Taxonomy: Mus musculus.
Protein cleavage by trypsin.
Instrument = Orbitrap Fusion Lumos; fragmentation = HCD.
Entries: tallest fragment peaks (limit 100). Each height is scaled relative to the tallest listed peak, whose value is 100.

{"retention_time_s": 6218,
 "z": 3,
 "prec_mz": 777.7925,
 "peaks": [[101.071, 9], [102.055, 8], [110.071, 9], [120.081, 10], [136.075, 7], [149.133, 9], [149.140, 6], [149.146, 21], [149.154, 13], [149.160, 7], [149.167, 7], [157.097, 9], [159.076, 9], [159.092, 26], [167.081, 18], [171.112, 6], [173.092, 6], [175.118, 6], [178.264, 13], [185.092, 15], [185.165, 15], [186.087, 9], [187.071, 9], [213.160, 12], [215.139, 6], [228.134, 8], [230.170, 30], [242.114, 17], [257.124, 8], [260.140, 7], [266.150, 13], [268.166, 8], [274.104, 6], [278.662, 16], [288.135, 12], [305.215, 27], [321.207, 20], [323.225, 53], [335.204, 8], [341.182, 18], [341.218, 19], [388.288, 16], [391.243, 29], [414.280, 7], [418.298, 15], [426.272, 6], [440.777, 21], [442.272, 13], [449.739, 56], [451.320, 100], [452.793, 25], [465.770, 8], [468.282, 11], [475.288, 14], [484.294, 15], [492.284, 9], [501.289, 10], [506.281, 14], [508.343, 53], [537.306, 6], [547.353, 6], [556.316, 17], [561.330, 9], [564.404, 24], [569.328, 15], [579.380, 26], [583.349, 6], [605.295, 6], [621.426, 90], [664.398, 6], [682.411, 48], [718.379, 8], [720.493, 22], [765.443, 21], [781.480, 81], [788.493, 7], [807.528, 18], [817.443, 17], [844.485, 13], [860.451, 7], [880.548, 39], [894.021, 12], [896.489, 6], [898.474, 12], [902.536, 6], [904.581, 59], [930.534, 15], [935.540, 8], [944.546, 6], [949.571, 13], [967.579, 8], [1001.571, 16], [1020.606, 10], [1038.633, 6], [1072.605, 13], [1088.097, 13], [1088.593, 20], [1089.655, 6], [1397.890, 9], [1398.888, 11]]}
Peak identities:
Imm-Q: 101.071
Imm-E: 102.055
Imm-Y: 136.075
a2: 185.165
int AGG: 186.087
b2: 213.160
int VAG: 228.134
int AGGA: 257.124
intact tag: 305.215
int PSVG: 341.182
b3: 341.218
y1: 451.320
y6^2: 452.793
y2: 564.404
b5: 583.349
y3: 621.426
y4: 720.493
y5: 807.528
b7: 817.443
a8: 902.536
y6: 904.581
b8: 930.534
b9: 1001.571
b10: 1072.605
y9: 1089.655
Hits:
1. LVQIEYALAAVAGGAPSVGIK[TMTpro], probability 99%
Modified residues: a TMTpro tag on K21
Molecular formula: C101[13C]7H180N24[15N]2O30
Calculated mass: 2330.3534 Da
Precursor mass error: +1.0 ppm
Cleavages seen: 14 of 20
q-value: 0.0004
Taxon: Mus musculus
Observed mass: 2330.356 Da